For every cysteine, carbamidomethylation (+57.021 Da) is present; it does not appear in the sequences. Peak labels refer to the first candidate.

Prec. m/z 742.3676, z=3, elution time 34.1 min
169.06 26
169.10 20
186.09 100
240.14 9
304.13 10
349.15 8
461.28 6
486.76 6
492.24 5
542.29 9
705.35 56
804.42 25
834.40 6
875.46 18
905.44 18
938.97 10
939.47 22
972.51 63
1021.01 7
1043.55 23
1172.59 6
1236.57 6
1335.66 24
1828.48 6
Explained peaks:
- y(4), 461.28
- y(6), 705.35
- y(7), 804.42
- y(8), 875.46
- y(9), 972.51
- y(9)(2+), 486.76
- y(10), 1043.55
- y(11), 1172.59
- y(12), 1335.66
- y(17)(2+), 938.97
- b(2), 186.09
- b(3), 349.15
- b(2)-17, 169.06
- AP internal, 169.10
- APA internal, 240.14
- PTSQK internal, 542.29
Rank 1: ANYPTSQKYEAPAVDETRGK (confidence 0.99)
Modifications: none | Calculated monoisotopic mass: 2224.0760 Da | Cleavages seen: 10 of 19 | Residues the ladder does not order: A1-N2, P4-K8, D15-E16, T17-K20

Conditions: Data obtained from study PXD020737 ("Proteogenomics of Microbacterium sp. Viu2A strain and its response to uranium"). The sample comes from Microbacterium sp. Protein digestion was performed with trypsin. Recorded on Q Exactive HF.